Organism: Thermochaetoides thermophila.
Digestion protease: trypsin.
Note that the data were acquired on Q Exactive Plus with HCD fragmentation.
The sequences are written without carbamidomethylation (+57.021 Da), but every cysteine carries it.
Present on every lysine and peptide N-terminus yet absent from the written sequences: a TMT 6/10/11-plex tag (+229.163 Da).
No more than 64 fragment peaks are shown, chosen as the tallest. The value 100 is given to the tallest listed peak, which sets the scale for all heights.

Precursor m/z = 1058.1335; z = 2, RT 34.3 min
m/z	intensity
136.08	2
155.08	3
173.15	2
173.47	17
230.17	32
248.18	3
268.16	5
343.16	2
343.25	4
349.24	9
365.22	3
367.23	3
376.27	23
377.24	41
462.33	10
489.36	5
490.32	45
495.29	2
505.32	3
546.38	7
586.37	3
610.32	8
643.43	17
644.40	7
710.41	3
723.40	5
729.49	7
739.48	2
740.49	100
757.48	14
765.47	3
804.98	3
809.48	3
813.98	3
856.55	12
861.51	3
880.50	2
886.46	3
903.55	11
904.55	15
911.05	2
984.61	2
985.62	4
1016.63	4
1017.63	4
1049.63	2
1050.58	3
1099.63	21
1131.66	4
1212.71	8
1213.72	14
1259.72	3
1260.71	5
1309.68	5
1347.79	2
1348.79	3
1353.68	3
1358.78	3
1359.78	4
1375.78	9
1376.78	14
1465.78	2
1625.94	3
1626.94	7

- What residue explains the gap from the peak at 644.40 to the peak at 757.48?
  Measured gap 113.08 versus residue mass 113.08: a match to leucine or isoleucine (L/I).

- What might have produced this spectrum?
  1. FLPGIVQDIYPPGIK, probability 99%

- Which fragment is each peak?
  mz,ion
136.08,imm(Y)
155.08,internal PG
230.17,tag ion
268.16,internal LPG
343.16,internal VQD
349.24,a1+
365.22,internal PPGI
367.23,internal PGIV
376.27,y1+
377.24,b1+
462.33,a2+
489.36,y2+
490.32,b2+
495.29,internal PGIVQ
546.38,y3+
610.32,internal PGIVQD
643.43,y4+
644.40,b4+
729.49,a5+
740.49,y5+
757.48,b5+
856.55,b6+
903.55,y6+
984.61,b7+
1016.63,y7+
1017.63,y7+ isotope
1049.63,prec-NH3++
1099.63,b8+
1131.66,y8+
1212.71,b9+
1259.72,y9+
1347.79,a10+
1348.79,a10+ isotope
1358.78,y10+
1359.78,y10+ isotope
1375.78,b10+
1376.78,b10+ isotope
1625.94,y13+

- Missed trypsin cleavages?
  Zero.

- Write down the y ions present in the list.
  y1, y2, y3, y4, y5, y6, y7, y8, y9, y10 and y13.